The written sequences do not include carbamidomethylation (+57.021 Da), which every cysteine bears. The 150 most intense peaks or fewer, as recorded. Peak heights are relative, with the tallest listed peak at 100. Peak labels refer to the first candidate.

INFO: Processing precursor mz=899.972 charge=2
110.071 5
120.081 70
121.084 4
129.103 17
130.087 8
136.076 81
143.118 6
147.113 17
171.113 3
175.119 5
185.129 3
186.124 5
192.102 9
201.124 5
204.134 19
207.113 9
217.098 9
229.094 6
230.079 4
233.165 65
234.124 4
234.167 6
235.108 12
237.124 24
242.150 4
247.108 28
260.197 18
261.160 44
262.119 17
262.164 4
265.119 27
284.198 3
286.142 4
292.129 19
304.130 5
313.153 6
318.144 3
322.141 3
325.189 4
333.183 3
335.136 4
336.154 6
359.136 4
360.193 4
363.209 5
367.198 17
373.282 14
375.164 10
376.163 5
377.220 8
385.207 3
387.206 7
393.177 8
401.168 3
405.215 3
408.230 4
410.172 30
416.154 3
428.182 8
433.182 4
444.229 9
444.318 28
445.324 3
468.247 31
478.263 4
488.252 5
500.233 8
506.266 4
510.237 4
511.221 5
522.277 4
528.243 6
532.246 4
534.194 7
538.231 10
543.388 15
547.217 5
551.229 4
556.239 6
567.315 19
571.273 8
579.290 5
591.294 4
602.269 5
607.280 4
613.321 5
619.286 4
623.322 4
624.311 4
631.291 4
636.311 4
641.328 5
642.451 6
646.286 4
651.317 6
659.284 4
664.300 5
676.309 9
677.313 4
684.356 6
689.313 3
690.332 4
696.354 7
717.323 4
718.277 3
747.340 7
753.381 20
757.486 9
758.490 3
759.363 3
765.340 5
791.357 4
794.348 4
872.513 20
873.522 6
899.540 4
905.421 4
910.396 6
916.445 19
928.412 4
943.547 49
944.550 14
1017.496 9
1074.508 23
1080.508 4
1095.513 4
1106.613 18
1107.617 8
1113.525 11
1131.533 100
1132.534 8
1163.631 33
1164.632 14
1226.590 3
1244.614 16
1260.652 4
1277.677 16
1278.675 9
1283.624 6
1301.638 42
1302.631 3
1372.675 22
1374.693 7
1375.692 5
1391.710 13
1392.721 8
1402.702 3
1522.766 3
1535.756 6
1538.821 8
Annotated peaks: immonium F (120.081), immonium F isotope (121.084), y1-H2O (129.103), y1-NH3 (130.087), immonium Y (136.076), int. VA-CO (143.118), y1 (147.113), int. VA (171.113), int. AL (185.129), int. YA-CO (207.113), int. NN (229.094), a2 (233.165), int. FN-CO (234.124), a2 isotope (234.167), int. YA (235.108), y2 (260.197), b2 (261.160), int. FN (262.119), b2 isotope (262.164), int. VAL (284.198), int. GYA (292.129), int. NGY (335.136), y3 (373.282), int. FNN (376.163), int. DVVA (385.207), int. ADDV (401.168), b3 (408.230), int. FNNG (433.182), y4 (444.318), y4 isotope (445.324), b4 (522.277), y5 (543.388), b5-NH3 (619.286), b5 (636.311), y6 (642.451), b6-NH3 (676.309), b6-NH3 isotope (677.313), y13^2+ (696.354), y7 (757.486), y7 isotope (758.490), y8 (872.513), y8 isotope (873.522), b8-NH3 (910.396), y9 (943.547), y9 isotope (944.550), y10 (1106.613), y10 isotope (1107.617), y11 (1163.631), y11 isotope (1164.632), y12-NH3 (1260.652), y12 (1277.677), y12 isotope (1278.675), y13-NH3 (1374.693), y13-NH3 isotope (1375.692), y13 (1391.710), y13 isotope (1392.721)
Proposed peptide: FLFNNGYADDVVALLK [confident]
PTMs: none | Monoisotopic mass: 1797.9301 Da | Matched intensity: 48% | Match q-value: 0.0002 | Protein match: Aldehyde-alcohol dehydrogenase (VC_2033, Q9KQG5) | Residues: 488-503 | Protein's organism: Vibrio cholerae | Observed mass: 1797.929 Da
Probably mixed in: YTYAGIGGTYGEVTYGK (2+), giving y2 (204.134), b2 (265.119), y3 (367.198), b3 (428.182), y4 (468.247), b5 (556.239), y5 (567.315), y7 (753.381), y8 (916.445), y9 (1017.496), y10 (1074.508), y11 (1131.533), y12 (1244.614), y13 (1301.638), y14 (1372.675)

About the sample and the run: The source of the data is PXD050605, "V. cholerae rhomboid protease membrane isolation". The sample material stems from Vibrio cholerae O1 biovar El Tor str. N16961. Sample details: strain: N16961; material: membrane fraction; fraction: gel band 10. Enzyme used for proteolysis: trypsin. Spectra from Orbitrap Fusion Lumos.